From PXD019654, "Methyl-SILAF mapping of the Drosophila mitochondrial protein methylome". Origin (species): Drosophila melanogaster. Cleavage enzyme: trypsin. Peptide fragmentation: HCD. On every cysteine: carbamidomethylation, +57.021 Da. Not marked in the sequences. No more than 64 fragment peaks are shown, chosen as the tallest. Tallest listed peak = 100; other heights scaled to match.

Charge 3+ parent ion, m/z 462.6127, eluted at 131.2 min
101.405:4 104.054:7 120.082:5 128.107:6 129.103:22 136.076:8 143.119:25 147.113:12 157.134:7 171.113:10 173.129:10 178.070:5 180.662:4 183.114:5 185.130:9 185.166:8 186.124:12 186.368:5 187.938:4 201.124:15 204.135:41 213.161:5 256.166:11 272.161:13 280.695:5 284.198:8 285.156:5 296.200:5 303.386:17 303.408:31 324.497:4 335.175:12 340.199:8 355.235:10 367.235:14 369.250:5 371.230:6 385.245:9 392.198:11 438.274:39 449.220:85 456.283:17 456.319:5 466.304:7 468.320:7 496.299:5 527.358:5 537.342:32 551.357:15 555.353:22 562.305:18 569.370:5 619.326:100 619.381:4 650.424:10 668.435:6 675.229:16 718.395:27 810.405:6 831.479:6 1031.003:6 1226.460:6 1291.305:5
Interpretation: VTVALALVGIGGMGK
Certainty: near certain
Alternative assignments: none found
Modifications: none | Intensity explained: 69% | Protein: Cytochrome c oxidase subunit 7A, mitochondrial (COX7A, Q9VHS2) | Location: 64-78 | Taxon: Drosophila melanogaster | Order taken from the database: V1-T2, V3-A4, L5-A6
Fragment matches: Imm-M at 104.054 | y1-H2O at 129.103 | VA-CO internal at 143.119 | y1 at 147.113 | AL-CO internal at 157.134 | VA internal at 171.113 | a2 at 173.129 | b2-H2O at 183.114 | AL internal at 185.130 | LV-CO internal at 185.166 | y2-H2O at 186.124 | b2 at 201.124 | y2 at 204.135 | LV internal at 213.161 | ALA internal at 256.166 | TVA internal at 272.161 | VAL internal at 284.198 | GIGG internal at 285.156 | y3 at 335.175 | VALA internal at 355.235 | ALAL internal at 369.250 | b4 at 371.230 | TVAL internal at 385.245 | y4 at 392.198 | y5 at 449.220 | b5-H2O at 466.304 | a6 at 527.358 | b6-H2O at 537.342 | b6 at 555.353 | y6 at 562.305 | y7 at 619.326 | b7-H2O at 650.424 | b7 at 668.435 | y8 at 718.395 | y9 at 831.479